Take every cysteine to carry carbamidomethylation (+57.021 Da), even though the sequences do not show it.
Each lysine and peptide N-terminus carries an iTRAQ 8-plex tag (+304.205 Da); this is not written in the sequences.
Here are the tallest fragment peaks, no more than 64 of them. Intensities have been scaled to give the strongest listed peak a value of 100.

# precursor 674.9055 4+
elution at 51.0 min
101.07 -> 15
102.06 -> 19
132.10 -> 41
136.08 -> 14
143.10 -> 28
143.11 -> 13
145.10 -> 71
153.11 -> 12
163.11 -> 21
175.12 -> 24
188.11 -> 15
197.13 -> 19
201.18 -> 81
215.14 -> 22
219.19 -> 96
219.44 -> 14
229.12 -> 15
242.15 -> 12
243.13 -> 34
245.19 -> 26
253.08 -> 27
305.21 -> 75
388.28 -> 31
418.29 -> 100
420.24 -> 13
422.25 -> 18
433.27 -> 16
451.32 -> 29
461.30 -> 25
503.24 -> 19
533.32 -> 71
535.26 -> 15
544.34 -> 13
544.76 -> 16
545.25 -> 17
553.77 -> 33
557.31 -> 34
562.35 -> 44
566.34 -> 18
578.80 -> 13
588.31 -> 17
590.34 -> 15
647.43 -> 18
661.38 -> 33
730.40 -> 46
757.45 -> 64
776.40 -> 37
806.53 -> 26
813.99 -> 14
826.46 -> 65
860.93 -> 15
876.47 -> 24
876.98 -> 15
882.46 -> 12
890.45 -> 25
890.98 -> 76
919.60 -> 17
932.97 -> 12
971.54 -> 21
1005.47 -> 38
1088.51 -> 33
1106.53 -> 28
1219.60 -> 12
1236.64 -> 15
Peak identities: cleaved tag (305.21), b5-NH3+ (826.46), y11++ (757.45), b4+ (730.40), y5+ (557.31), y1+ (175.12), b6+ (971.54), Imm-E (102.06), b1+ (433.27), Imm-Q (101.07), y12++ (813.99)
Call: QEPALQVLPSNILKPLGDR
ID confidence: leaning, 80%
Alternative assignments: another sequence or form, doubtful, 20%

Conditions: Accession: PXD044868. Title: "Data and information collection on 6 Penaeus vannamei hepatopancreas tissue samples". The analysed material came from Penaeus vannamei. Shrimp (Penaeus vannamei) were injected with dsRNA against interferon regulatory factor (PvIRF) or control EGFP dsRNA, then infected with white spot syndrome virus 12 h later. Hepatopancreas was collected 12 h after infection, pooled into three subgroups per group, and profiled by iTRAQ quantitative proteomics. The sample: material: hepatopancreas; treatment: white spot syndrome virus infection; time: 12 h post infection. Digested with trypsin. The spectra were recorded on Q Exactive HF.